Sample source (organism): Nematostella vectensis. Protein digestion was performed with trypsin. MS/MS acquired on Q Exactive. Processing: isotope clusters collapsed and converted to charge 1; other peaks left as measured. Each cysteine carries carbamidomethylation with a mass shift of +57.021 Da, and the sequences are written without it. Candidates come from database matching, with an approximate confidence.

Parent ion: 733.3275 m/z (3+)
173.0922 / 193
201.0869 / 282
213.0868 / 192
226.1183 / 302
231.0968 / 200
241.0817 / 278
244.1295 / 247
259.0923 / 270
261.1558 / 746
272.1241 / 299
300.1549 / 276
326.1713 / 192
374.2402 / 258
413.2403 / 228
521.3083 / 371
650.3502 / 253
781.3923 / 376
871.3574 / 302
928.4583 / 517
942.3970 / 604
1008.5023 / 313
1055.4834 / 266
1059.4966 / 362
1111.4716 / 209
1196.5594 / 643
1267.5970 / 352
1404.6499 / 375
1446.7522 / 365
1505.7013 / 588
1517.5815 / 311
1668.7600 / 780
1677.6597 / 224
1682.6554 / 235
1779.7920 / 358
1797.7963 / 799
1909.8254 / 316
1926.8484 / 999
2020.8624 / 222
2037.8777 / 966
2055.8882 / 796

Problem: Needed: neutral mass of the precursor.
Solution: Applying (m/z − 1.00728) × 3 yields 2196.961 Da.

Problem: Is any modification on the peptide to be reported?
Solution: None.

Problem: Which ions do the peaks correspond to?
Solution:
* 173.0922 = internal AE-CO
* 201.0869 = internal AE
* 231.0968 = internal EE-CO
* 241.0817 = internal EE-H2O
* 244.1295 = a3+
* 259.0923 = internal EE
* 261.1558 = y2+
* 272.1241 = b3+
* 374.2402 = y3+
* 521.3083 = y4+
* 650.3502 = y5+
* 781.3923 = y6+
* 928.4583 = y7+
* 1059.4966 = y8+
* 1196.5594 = y9+
* 1267.5970 = y10+
* 1404.6499 = y11+
* 1505.7013 = y12+
* 1668.7600 = y13+
* 1677.6597 = b14+
* 1779.7920 = y14-H2O+
* 1797.7963 = y14+
* 1909.8254 = y15-NH3+
* 1926.8484 = y15+
* 2037.8777 = y16-H2O+
* 2055.8882 = y16+

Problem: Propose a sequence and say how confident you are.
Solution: AAEEEYTHAHMFMEFLNK
How sure: 0.99

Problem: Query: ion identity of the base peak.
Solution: The m/z 1926.8484 peak is y15+, meaning the last 15 residues (EEYTHAHMFMEFLNK), charge 1+.

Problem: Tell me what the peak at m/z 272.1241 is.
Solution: The ion observed at m/z 272.1241 is b3+. It represents the first 3 residues (AAE), charge 1+.